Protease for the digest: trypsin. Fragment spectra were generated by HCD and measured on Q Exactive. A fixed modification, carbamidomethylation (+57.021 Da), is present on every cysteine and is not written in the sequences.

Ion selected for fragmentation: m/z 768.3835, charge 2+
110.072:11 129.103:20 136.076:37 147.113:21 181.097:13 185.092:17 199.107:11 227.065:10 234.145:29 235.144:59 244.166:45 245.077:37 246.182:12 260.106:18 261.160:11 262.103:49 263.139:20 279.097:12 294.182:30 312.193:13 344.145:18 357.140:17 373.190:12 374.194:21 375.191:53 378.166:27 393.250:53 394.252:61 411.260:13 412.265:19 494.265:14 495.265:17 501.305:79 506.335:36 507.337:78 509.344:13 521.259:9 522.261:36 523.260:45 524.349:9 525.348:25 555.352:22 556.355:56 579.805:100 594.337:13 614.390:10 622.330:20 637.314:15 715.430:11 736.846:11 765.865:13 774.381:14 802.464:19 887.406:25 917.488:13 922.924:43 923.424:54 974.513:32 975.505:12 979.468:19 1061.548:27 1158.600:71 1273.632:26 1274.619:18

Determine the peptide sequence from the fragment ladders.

The neutral mass calculated from the precursor m/z 768.3835 and charge 2+ is 1534.752 Da.

Start at 19.018 (water plus a proton) and follow the y series from the C-terminus:
y1 147.113: +128.095 = K
y2 234.145: +87.032 = S
y 501.305: +267.160 = a gap (residues unknown)
y 614.390: +113.085 = L/I
y 715.430: +101.040 = T
y 802.464: +87.034 = S
y 917.488: +115.024 = D
y 974.513: +57.025 = G
y 1061.548: +87.035 = S
y 1158.600: +97.052 = P
y 1273.632: +115.032 = D
Step from the last y ion to MH+: 262.13 = a gap, perhaps V + Y

b-ion series, N-terminus onward, starting at 1.007 (a proton):
b2 263.139: +262.132 = a gap, perhaps V + Y
b3 378.166: +115.027 = D

Together the steps give [gap 262.132]DPSGDSTL[gap 267.160]SK, with each open stretch written as its mass. Leu and Ile weigh the same, so both are written L.

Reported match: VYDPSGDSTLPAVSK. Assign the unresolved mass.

The gap of 262.132 is VY, calculated 262.132.
The gap of 267.160 is PAV, calculated 267.158.
The whole peptide comes to 1534.752 Da, against 1534.752 measured.

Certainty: 99%
Fragment matches: 147.113 = y1; 234.145 = y2; 501.305 = y5; 614.390 = y6; 715.430 = y7; 802.464 = y8; 917.488 = y9; 974.513 = y10; 1061.548 = y11; 1158.600 = y12; 579.805 = y12^2; 1273.632 = y13; 637.314 = y13^2; 263.139 = b2; 378.166 = b3; 129.103 = y1-H2O; 235.144 = a2; 294.182 = int TLP-H2O; 312.193 = int TLP; 357.140 = int DPSG; 136.076 = imm(Y)